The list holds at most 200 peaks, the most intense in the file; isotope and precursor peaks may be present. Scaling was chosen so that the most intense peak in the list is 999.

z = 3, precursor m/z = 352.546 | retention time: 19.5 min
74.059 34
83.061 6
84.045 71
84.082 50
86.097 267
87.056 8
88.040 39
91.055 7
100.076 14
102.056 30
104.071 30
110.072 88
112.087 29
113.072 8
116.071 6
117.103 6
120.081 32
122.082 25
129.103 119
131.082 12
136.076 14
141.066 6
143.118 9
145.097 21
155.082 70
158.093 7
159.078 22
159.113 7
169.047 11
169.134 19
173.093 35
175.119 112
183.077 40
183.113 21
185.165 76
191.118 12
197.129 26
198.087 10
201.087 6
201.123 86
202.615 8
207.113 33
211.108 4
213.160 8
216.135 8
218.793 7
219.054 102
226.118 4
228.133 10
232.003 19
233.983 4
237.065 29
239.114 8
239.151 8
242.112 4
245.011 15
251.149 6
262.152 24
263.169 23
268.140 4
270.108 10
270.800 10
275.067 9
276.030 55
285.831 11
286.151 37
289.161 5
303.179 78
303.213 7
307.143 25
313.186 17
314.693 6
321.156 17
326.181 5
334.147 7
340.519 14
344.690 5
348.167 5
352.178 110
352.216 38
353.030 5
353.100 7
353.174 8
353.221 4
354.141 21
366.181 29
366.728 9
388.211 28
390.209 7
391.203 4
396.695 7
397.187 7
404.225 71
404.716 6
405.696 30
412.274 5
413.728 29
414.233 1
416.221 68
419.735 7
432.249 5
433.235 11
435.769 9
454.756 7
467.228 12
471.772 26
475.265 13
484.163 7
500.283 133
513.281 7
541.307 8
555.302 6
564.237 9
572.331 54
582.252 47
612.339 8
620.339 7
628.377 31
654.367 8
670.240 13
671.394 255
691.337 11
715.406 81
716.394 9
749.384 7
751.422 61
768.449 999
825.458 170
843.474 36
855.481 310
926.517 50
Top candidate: IVQSKPVER [confident, 99%]
Modified residues: none
Monoisotopic mass: 1054.6135 Da
Explained intensity: 24%
Backbone bonds with an ion: 6 of 8
Peak identities: 86.097: Imm-L/I | 825.458: y7-18 | 500.283: y4 | 175.119: y1 | 715.406: y6 | 185.165: a2 | 84.045: Imm-E-18 | 84.082: Imm-K-17 | 286.151: y2-18 | 843.474: y7 | 628.377: y5 | 102.056: Imm-E | 413.728: y7-17^2 | 112.087: Imm-R-17 | 471.772: y8^2 | 313.186: int(SKP) | 213.160: b2 | 158.093: y1-17 | 314.693: y5^2 | 432.249: b8-18^2 | 414.233: y7-17^2 13C

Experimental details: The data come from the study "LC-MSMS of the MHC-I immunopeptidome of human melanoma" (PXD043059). Origin (species): Homo sapiens. Protease treatment was omitted before the peptides were measured. The instrument was orbitrap.